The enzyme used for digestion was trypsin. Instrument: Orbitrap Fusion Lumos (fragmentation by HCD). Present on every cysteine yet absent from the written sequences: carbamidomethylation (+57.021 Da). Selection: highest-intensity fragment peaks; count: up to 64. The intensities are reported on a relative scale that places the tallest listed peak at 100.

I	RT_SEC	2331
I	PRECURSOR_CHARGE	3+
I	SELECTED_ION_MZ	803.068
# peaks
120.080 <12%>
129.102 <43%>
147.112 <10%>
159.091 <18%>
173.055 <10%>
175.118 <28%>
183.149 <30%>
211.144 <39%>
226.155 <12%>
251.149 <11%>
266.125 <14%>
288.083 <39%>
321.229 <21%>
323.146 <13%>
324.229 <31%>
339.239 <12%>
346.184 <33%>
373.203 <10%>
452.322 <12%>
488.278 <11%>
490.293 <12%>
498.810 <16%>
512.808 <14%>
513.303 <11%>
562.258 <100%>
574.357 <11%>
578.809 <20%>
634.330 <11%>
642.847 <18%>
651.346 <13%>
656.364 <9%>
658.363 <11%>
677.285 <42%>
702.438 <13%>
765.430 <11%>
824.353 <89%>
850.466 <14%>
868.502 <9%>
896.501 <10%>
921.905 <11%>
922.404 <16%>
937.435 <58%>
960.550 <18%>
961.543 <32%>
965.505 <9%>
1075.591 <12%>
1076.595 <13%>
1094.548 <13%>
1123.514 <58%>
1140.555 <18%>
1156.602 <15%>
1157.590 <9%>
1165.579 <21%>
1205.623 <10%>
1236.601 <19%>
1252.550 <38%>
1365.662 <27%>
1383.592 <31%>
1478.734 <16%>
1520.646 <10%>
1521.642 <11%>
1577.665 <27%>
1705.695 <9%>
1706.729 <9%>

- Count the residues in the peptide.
  It contains 20 residues.

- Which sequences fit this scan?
  KPLLLHQGHMEWLFDSEGNR
Confidence: near certain

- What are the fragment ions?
  y1 +R at 175.118; y3 +GN at 346.184; y5 +SE at 562.258; y6 +D at 677.285; y7 +F at 824.353; y8 +L at 937.435; y9 +W at 1123.514; y10 +E at 1252.550; y11 +M at 1383.592; y12 +H at 1520.646; y13 +G at 1577.665; y15++ +HQ at 921.905; b2 +KP at 226.155; b3 +L at 339.239; b4 +L at 452.322; b9++ at 512.808; b11++ +ME at 642.847; b3-H2O at 321.229; b11-NH3++ at 634.330; PL-CO internal at 183.149; PL internal at 211.144; LH internal at 251.149; HQ internal at 266.125; HQG internal at 323.146; PLL internal at 324.229; imm(F) at 120.080; imm(W) at 159.091; y15++ 13C at 922.404; y12 13C at 1521.642

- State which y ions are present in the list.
  y1, y3, y5, y6, y7, y8, y9, y10, y11, y12, y13 and y15.